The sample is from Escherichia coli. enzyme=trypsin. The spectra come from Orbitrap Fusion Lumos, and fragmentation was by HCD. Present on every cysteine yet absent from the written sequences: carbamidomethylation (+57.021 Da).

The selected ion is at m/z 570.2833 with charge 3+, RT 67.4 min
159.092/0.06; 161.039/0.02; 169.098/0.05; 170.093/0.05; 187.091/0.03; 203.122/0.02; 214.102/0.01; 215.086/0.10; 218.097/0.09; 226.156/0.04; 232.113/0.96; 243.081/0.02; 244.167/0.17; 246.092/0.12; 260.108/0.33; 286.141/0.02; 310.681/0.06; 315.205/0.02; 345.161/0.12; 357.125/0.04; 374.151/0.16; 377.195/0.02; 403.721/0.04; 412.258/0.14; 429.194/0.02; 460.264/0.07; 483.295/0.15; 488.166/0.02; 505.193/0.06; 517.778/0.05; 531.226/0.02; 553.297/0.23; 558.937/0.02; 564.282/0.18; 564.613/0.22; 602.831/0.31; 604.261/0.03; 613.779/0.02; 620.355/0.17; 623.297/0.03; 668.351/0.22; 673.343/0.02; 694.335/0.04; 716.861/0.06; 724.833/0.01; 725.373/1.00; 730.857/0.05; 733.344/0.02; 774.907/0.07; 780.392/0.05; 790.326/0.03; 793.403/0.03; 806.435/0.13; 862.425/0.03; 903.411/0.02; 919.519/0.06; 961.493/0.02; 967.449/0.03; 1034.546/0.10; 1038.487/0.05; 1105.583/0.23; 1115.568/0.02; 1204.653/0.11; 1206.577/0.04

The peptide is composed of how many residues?
Number of residues: 15.

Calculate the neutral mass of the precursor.
Applying (m/z − 1.00728) × 3 yields 1707.828 Da.

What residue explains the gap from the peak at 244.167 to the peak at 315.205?
The observed gap, 71.038, agrees with the residue mass of alanine (A), 71.037.

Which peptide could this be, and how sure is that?
CVNMVADLWHAPAPK (prob. 99%)

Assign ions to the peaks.
| m/z | ion |
|---|---|
| 159.09 | Imm-W |
| 169.10 | int AP |
| 218.10 | int NM-CO |
| 226.16 | y2-H2O |
| 232.11 | a2 |
| 244.17 | y2 |
| 246.09 | int NM |
| 260.11 | b2 |
| 286.14 | int VAD |
| 310.68 | y6^2 |
| 315.21 | y3 |
| 345.16 | int VNM |
| 357.13 | b3-NH3 |
| 374.15 | b3 |
| 377.20 | int HAPA |
| 403.72 | y7^2 |
| 412.26 | y4 |
| 460.26 | y8^2 |
| 483.30 | y5 |
| 488.17 | b4-NH3 |
| 505.19 | b4 |
| 517.78 | y9^2 |
| 553.30 | y10^2 |
| 564.28 | prec-H2O^3 |
| 564.61 | prec-NH3^3 |
| 602.83 | y11^2 |
| 604.26 | b5 |
| 613.78 | b10^2 |
| 620.36 | y6 |
| 668.35 | y12^2 |
| 716.86 | y13-NH3^2 |
| 724.83 | b13-NH3^2 |
| 725.37 | y13^2 |
| 733.34 | b13^2 |
| 774.91 | y14^2 |
| 790.33 | b7 |
| 806.44 | y7 |
| 903.41 | b8 |
| 919.52 | y8 |
| 1034.55 | y9 |
| 1105.58 | y10 |
| 1204.65 | y11 |